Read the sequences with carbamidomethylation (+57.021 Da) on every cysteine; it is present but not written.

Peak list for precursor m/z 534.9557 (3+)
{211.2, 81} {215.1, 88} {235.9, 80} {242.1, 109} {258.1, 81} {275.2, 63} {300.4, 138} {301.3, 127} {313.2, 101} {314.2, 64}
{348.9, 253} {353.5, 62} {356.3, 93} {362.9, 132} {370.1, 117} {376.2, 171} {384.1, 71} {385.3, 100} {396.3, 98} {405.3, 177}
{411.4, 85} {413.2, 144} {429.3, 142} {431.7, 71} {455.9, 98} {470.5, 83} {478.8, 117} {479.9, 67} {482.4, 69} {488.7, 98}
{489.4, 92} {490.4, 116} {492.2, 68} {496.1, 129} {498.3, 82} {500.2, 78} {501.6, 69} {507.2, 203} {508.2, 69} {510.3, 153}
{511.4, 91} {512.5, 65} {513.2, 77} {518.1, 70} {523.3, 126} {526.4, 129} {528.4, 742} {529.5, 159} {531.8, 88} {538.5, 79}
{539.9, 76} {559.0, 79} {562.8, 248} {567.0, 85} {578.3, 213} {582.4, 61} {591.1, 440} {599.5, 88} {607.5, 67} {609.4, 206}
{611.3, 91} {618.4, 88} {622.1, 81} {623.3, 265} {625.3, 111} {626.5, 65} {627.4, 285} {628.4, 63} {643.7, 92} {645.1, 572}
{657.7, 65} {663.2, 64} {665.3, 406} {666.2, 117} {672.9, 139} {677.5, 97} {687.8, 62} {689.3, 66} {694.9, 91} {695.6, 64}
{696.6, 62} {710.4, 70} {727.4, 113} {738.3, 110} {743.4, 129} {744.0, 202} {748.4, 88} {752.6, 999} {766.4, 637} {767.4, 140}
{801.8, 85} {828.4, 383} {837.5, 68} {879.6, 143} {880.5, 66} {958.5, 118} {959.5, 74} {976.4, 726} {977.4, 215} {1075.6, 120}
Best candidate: VN(+0.98)GQKVPLTSAMTQK (almost certain, 98%)
Chemical formula: C68H119N19O23S
Precursor mass error: +0.4 ppm
Share of listed intensity explained: 44%
Bond coverage: 11 of 14
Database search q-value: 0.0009
Taxon: Caenorhabditis elegans
Residues the ladder does not order: G3-K5, Q14-K15
Fragment assignments:
y(2): 275.2
y(3): 376.2
y(4): 507.2
y(5): 578.3
y(6): 665.3
y(7): 766.4
y(8): 879.6
y(9): 976.4
y(9) 2+: 488.7
y(10): 1075.6
y(10) 2+: 538.5
y(13) 2+: 694.9
y(14) 2+: 752.6
b(2): 215.1
b(5): 528.4
b(6): 627.4
b(7) 2+: 362.9
b(8): 837.5
b(10) 2+: 513.2
y(2)-NH3: 258.1
b(5)-H2O: 510.3
b(6)-H2O: 609.4
y(4) iso1: 508.2
b(5) iso1: 529.5
b(6) iso1: 628.4
y(6) iso1: 666.2
y(7) iso1: 767.4
y(8) iso1: 880.5
y(9) iso1: 977.4

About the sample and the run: The biological source of the sample is Caenorhabditis elegans. Experimental condition: strain: N2; genotype: wild type; material: whole worms; time: young adult; extract: amyloid enrichment (water-recovered, NaCl-precipitated insoluble fraction). The peptides come from proteins digested with trypsin. Acquisition: HCD on Orbitrap Fusion Lumos. Fragment m/z values are accurate only to about 0.5.